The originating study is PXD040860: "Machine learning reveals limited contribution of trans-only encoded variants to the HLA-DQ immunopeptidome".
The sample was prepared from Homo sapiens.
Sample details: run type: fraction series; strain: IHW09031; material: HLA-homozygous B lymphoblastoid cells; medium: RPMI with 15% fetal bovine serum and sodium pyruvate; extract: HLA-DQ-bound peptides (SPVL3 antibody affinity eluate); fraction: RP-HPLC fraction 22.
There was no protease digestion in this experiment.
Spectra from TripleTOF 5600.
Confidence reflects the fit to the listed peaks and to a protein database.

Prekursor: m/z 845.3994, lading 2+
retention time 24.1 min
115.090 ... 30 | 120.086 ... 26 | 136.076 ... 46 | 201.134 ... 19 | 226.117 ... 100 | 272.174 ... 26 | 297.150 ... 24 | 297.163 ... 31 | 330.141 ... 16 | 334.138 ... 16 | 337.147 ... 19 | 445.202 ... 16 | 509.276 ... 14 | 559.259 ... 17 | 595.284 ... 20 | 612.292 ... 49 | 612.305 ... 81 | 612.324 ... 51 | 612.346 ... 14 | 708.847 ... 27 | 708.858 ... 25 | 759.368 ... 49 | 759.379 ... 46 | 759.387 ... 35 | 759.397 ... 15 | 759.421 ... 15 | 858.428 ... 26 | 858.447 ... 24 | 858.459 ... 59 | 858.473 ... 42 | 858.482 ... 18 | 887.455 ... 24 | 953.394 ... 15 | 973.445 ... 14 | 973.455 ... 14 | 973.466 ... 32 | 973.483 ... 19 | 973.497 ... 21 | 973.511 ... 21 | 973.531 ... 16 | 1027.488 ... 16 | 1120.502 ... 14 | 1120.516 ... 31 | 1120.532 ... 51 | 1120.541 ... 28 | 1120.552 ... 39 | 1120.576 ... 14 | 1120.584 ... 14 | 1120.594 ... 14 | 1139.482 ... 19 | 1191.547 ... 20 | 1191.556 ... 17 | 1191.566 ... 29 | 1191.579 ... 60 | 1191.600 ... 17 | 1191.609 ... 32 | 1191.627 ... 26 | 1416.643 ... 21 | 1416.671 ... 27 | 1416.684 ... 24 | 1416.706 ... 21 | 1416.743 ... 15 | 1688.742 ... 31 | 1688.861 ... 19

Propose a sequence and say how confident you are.
1. GSEPQAFDVFPENPR (99%)

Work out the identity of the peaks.
y2 = 272.17; y5 = 612.31; y6 = 759.38; y7 = 858.45; y8 = 973.47; y9 = 1120.54; y10 = 1191.58; y12 = 1416.68; y12++ = 708.85; y5-NH3 = 595.28; int. AFD = 334.14